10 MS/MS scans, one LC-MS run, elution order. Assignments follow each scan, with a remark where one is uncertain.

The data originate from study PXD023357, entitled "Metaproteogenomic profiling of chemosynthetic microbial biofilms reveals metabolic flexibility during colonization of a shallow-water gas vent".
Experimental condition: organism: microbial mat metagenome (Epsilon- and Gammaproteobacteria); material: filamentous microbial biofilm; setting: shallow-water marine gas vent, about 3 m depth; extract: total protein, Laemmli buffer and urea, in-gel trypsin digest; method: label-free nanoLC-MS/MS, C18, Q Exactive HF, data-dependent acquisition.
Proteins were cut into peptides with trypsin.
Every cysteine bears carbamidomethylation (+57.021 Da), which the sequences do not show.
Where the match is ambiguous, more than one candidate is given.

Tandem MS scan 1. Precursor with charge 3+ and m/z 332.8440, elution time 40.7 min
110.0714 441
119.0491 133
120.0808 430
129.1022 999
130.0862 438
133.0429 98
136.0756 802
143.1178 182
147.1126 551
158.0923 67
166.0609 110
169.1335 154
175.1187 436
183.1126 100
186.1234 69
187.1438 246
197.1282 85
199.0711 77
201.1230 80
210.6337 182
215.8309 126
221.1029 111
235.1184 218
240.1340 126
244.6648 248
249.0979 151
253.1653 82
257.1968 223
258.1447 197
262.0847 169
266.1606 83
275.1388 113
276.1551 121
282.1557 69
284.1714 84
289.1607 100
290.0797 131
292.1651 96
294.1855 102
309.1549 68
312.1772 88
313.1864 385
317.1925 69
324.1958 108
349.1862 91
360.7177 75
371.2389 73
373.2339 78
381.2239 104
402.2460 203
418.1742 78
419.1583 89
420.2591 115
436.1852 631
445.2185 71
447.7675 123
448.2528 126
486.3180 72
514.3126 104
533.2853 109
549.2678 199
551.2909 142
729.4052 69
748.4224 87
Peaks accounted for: 147.1126 = y1+ +K, 276.1551 = y2+ +E, 436.1852 = y3+ +C, 549.2678 = y4+ +L, 275.1388 = y4++, 292.1651 = b2+ +YK, 349.1862 = b3+ +G, 448.2528 = b4+ +V, 129.1022 = y1-H2O+, 130.0862 = y1-NH3+, 258.1447 = y2-H2O+, 418.1742 = y3-H2O+, 419.1583 = y3-NH3+, 420.2591 = a4+, 133.0429 = imm(C(cam)), 136.0756 = imm(Y)
Rank 1: YKGVLCEK
Confidence: probable
Bond coverage: 6 of 7

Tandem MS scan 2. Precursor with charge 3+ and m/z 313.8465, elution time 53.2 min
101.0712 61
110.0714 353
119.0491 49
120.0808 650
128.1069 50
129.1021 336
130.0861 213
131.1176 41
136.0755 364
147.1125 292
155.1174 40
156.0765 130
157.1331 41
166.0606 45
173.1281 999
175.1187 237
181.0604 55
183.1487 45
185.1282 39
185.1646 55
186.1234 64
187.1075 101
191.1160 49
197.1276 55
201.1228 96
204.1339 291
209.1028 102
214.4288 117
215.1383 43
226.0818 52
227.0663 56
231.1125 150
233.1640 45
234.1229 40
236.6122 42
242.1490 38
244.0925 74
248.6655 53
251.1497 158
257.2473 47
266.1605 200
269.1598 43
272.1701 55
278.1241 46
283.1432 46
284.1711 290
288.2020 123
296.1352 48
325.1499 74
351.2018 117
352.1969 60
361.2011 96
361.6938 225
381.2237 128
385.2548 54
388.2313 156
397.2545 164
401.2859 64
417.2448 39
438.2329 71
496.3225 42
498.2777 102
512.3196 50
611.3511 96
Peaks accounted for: 147.1125 = y1+ +K, 284.1711 = y2+ +H, 397.2545 = y3+ +I, 496.3225 = y4+ +V, 248.6655 = y4++, 611.3511 = y5+ +D, 201.1228 = b2+ +SL, 129.1021 = y1-H2O+, 130.0861 = y1-NH3+, 266.1605 = y2-H2O+, 361.2011 = y6-H2O++, 361.6938 = y6-NH3++, 173.1281 = a2+, 101.0712 = imm(Q), 110.0714 = imm(H)
Rank 1: SLQDVIHK
Confidence: probable
Bond coverage: 6 of 7

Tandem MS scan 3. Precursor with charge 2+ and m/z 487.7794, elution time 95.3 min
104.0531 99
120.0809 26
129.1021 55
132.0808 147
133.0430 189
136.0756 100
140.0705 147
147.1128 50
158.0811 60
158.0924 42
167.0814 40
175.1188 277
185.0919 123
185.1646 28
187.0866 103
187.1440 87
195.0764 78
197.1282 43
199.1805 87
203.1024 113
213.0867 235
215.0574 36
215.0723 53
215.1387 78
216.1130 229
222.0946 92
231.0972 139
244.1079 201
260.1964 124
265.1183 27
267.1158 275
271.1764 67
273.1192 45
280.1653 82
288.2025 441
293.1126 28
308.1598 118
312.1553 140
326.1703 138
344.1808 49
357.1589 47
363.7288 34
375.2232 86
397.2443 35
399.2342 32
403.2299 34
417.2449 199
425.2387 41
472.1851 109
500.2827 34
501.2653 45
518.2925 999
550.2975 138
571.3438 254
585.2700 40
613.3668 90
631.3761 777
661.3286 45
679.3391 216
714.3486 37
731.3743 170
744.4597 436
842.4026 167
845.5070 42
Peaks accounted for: 175.1188 = y1+ +R, 288.2025 = y2+ +I, 417.2449 = y3+ +E, 518.2925 = y4+ +T, 631.3761 = y5+ +L, 744.4597 = y6+ +L, 845.5070 = y7+ +T, 231.0972 = b2+ +ET, 344.1808 = b3+ +L, 158.0924 = y1-NH3+, 271.1764 = y2-NH3+, 399.2342 = y3-H2O+, 500.2827 = y4-H2O+, 501.2653 = y4-NH3+, 613.3668 = y5-H2O+, 363.7288 = y6-H2O++, 213.0867 = b2-H2O+, 326.1703 = b3-H2O+, 203.1024 = a2+, 187.1440 = internal-TL-CO, 197.1282 = internal-TL-H2O, 215.1387 = internal-TL
Rank 1: ETLLTEIR
Confidence: confident
Bond coverage: 7 of 7

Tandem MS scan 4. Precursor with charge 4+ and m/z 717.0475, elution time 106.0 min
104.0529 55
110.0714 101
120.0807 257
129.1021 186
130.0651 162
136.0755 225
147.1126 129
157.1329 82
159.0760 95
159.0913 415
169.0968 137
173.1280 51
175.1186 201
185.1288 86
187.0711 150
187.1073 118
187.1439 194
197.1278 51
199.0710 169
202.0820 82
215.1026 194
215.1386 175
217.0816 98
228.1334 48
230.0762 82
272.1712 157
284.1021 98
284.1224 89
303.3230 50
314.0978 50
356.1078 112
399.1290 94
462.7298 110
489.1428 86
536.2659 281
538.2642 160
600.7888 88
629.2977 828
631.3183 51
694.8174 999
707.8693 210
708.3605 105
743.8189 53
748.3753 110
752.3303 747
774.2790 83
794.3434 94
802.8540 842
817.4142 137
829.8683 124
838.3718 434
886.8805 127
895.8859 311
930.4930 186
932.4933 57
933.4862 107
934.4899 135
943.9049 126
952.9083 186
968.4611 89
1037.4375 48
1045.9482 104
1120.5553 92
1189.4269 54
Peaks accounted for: nothing assigned
Rank 1: unassigned

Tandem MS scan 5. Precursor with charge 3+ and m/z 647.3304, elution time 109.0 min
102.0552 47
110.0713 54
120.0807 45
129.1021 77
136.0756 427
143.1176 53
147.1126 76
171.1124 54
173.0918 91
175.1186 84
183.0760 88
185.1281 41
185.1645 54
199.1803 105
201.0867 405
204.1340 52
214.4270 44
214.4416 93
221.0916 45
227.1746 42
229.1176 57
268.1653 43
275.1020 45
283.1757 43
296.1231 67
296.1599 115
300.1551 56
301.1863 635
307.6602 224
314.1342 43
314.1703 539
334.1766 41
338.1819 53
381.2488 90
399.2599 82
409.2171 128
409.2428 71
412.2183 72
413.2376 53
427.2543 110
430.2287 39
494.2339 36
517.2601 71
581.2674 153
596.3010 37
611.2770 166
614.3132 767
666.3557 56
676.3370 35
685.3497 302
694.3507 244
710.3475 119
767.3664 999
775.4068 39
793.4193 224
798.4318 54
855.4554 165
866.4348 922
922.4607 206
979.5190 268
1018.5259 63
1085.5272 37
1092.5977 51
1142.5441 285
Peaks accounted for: 147.1126 = y1+ +K, 922.4607 = y8+, 614.3132 = b6+, 685.3497 = b7+ +A, 1018.5259 = b10+ +YVA, 129.1021 = y1-H2O+, 596.3010 = b6-H2O+, 102.0552 = imm(E), 120.0807 = imm(F), 136.0756 = imm(Y)
Rank 1: NIEGTVAYVANENAVTFK
Confidence: unlikely

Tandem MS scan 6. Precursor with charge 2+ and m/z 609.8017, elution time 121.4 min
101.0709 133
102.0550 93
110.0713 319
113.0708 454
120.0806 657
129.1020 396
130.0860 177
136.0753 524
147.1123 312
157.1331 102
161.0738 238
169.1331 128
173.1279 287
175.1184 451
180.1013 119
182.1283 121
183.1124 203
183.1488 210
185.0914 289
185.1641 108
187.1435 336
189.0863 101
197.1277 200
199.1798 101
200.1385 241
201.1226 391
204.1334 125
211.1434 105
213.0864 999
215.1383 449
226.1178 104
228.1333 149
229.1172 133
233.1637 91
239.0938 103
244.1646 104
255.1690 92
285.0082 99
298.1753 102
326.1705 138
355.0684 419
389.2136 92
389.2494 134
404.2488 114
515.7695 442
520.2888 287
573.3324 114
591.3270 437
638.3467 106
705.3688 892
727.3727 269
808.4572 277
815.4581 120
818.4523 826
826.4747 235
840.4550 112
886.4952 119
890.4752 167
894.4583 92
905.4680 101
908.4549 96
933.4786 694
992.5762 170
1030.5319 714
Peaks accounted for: nothing assigned
Rank 1: unassigned

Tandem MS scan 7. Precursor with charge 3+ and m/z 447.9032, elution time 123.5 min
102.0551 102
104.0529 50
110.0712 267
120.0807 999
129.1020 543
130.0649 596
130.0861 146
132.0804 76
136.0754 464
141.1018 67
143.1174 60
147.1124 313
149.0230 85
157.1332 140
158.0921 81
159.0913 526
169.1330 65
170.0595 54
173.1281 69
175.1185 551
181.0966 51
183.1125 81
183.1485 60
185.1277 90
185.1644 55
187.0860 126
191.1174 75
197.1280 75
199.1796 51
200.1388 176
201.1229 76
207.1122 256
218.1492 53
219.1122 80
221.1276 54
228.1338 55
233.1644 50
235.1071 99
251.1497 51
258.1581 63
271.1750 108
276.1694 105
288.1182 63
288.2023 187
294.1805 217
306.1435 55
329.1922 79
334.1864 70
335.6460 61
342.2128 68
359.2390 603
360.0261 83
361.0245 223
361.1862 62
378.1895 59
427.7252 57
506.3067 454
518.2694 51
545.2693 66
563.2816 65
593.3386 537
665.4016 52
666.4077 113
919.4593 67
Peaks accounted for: 175.1185 = y1+ +R, 288.2023 = y2+ +L, 359.2390 = y3+ +A, 506.3067 = y4+ +F, 593.3386 = y5+ +S, 276.1694 = b2+ +KF, 563.2816 = b5+ +TEG, 158.0921 = y1-NH3+, 271.1750 = y2-NH3+, 342.2128 = y3-NH3+, 258.1581 = b2-H2O+, 545.2693 = b5-H2O+, 157.1332 = internal-AL-CO, 185.1277 = internal-AL, 191.1174 = internal-FA-CO, 207.1122 = internal-SF-CO, 219.1122 = internal-FA, 235.1071 = internal-SF, 288.1182 = internal-TEG, 306.1435 = internal-SFA, 102.0551 = imm(E), 120.0807 = imm(F), 159.0913 = imm(W)
Rank 1: KFTEGWSFALR
Confidence: confident
Bond coverage: 7 of 10

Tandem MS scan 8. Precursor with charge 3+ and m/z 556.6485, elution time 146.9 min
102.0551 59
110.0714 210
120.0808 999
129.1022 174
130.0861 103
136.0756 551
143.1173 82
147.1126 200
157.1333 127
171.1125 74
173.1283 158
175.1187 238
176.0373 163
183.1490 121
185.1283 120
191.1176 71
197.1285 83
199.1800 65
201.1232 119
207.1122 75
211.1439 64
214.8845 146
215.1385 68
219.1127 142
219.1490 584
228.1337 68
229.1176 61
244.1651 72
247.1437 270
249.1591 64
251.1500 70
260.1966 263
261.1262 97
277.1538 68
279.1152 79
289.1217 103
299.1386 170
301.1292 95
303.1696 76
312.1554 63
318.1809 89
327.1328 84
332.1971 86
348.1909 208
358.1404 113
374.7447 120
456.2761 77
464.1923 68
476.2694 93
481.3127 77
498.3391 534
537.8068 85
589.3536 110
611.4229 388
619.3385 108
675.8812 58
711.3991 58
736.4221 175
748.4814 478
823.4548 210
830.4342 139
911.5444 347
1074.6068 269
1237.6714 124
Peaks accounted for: nothing assigned
Rank 1: unknown

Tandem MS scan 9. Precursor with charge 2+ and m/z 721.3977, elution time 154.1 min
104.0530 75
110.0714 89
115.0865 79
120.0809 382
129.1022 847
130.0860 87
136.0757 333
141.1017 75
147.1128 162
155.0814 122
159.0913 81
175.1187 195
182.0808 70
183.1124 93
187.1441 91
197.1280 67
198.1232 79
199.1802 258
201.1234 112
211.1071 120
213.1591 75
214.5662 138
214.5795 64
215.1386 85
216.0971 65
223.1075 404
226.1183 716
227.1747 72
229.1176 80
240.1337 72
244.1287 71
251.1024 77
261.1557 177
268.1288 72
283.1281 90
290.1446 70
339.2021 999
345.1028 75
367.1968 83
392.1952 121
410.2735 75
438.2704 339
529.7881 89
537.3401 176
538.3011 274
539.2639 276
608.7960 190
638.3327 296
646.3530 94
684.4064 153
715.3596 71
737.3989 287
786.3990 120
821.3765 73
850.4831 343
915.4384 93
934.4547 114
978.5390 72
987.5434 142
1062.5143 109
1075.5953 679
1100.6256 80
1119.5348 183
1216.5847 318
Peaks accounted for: 147.1128 = y1+ +K, 261.1557 = y2+ +N, 392.1952 = y3+ +M, 539.2639 = y4+ +F, 638.3327 = y5+ +V, 737.3989 = y6+ +V, 850.4831 = y7+ +L, 211.1071 = b2+ +[-17.0265]-QV, 268.1288 = b3+ +G, 129.1022 = y1-H2O+, 130.0860 = y1-NH3+, 244.1287 = y2-NH3+, 251.1024 = b3-NH3+, 183.1124 = a2+, 240.1337 = a3+, 438.2704 = internal-IPNL, 104.0530 = imm(M), 120.0809 = imm(F)
Rank 1: [-17.0265]-QVGIPNLVVFMNK
Confidence: confident
Bond coverage: 9 of 12

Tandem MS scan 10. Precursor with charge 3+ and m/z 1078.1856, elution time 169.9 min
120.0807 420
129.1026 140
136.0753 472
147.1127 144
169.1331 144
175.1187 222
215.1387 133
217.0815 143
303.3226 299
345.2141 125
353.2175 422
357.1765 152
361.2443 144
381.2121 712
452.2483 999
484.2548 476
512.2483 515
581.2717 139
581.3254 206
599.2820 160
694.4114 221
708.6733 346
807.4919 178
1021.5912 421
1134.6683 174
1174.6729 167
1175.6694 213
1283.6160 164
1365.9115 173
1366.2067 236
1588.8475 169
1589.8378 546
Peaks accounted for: nothing assigned
Rank 1: none found